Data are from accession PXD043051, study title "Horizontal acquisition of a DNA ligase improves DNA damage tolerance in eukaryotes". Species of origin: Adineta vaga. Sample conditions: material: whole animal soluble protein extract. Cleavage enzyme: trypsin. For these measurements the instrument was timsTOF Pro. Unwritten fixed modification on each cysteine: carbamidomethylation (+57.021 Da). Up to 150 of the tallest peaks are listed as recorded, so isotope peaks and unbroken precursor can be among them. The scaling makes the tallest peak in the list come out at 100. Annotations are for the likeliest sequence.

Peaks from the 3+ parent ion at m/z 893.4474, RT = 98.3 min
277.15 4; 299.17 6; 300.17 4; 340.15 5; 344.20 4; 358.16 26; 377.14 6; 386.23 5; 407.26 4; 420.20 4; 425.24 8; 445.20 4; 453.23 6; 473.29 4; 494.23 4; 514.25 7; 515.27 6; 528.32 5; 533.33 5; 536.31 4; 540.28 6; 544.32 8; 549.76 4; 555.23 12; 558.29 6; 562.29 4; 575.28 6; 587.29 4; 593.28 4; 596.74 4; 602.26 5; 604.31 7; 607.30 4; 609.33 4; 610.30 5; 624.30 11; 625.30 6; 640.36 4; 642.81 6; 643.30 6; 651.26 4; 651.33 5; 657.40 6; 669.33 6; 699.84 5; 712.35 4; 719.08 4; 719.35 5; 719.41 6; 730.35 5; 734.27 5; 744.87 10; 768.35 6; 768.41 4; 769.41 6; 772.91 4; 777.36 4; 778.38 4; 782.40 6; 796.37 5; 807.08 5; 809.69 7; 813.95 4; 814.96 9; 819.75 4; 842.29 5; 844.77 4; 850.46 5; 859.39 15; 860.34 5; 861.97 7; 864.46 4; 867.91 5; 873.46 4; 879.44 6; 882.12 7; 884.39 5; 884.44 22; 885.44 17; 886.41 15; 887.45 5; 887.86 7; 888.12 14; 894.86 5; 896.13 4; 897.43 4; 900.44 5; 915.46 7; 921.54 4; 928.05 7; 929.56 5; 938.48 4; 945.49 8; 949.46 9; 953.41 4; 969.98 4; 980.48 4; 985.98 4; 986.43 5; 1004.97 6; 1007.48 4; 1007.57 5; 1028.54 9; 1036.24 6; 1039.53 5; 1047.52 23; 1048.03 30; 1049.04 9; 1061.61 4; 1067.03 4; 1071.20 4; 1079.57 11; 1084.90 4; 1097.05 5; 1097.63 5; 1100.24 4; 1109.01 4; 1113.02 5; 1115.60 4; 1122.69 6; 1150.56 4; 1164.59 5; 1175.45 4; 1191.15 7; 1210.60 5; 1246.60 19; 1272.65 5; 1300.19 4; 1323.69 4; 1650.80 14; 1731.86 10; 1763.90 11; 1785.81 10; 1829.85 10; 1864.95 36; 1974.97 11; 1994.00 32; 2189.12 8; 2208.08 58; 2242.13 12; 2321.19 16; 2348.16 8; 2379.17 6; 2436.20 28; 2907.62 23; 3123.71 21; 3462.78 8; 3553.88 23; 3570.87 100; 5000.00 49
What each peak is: 340.15 [b3-18], 358.16 [b3], 453.23 [b4-18], 514.25 [y4], 643.30 [y5], 796.37 [b7-18], 873.46 [y14-18(2+)], 884.44 [y7], 885.44 [y7 iso1], 887.45 [p-18(3+)], 897.43 [b8-18], 915.46 [b8], 1028.54 [b9], 1047.52 [y8], 1246.60 [y10], 1650.80 [y13], 1763.90 [y14], 1864.95 [y15], 1974.97 [y16-18], 2208.08 [y18], 2321.19 [y19], 2436.20 [y20]
Interpretation: ELDINTQTLYQLAQYIQEAMHR
Posterior probability: 90%
Not ruled out: ELDINTQTLYQLAQYLQEAMHR [10%]
Mods: none
Elemental formula: C117H184N32O38S
Matched intensity: 26%
Cleavages seen: 11 of 21
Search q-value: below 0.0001
Precursor neutral mass: 2677.320 Da
Order taken from the database: E1-L2, N5-Q7, Y10-L12, A13-Q14, I16-Q17, A19-R22